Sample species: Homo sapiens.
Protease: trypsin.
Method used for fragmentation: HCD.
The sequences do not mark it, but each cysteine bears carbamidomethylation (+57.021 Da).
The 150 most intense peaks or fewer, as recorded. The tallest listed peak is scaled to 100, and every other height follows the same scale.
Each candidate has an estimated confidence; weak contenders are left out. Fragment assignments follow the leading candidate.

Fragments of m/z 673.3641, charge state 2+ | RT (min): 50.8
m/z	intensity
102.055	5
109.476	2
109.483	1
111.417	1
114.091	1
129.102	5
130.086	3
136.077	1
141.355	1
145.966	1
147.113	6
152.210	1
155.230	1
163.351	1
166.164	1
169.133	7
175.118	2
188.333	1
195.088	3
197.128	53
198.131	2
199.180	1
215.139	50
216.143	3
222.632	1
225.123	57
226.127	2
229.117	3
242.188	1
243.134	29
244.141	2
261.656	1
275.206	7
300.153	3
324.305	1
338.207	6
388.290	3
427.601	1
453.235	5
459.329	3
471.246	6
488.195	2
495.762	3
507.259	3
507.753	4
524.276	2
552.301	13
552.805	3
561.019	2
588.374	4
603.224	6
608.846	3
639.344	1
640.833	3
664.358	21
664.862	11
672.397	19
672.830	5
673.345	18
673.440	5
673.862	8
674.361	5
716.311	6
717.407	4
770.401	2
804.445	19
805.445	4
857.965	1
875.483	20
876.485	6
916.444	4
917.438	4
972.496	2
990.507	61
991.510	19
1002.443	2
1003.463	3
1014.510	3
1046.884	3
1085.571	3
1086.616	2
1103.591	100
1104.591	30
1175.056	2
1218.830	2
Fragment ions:
| m/z | ion |
|---|---|
| 147.113 | y1 |
| 275.206 | y2 |
| 388.290 | y3 |
| 459.329 | y4 |
| 588.374 | y5 |
| 717.407 | y6 |
| 804.445 | y7 |
| 875.483 | y8 |
| 990.507 | y9 |
| 495.762 | y9^2+ |
| 1103.591 | y10 |
| 552.301 | y10^2+ |
| 608.846 | y11^2+ |
| 243.134 | b2 |
| 471.246 | b4 |
| 129.102 | y1-H2O |
| 130.086 | y1-NH3 |
| 972.496 | y9-H2O |
| 1085.571 | y10-H2O |
| 225.123 | b2-H2O |
| 338.207 | b3-H2O |
| 453.235 | b4-H2O |
| 524.276 | b5-H2O |
| 102.055 | a1 |
| 215.139 | a2 |
| 664.358 | precursor-H2O^2+ |
| 229.117 | LD internal |
| 242.188 | IK internal |
| 300.153 | LDA internal |
| 216.143 | a2 M+1 |
| 226.127 | b2-H2O M+1 |
| 552.805 | y10^2+ M+1 |
| 664.862 | precursor-H2O^2+ M+1 |
| 805.445 | y7 M+1 |
| 876.485 | y8 M+1 |
| 991.510 | y9 M+1 |
| 1104.591 | y10 M+1 |
Putative IDs:
1. [+42.0106]-SLLDASEEAIKK: very strong
PTMs: acetylation on the N-terminus
Calculated mass: 1344.7137 Da
Explained intensity: 72%
Bonds covered: 11 of 11
From protein: Vinculin (VCL, P18206)
Stretches of unproven order: none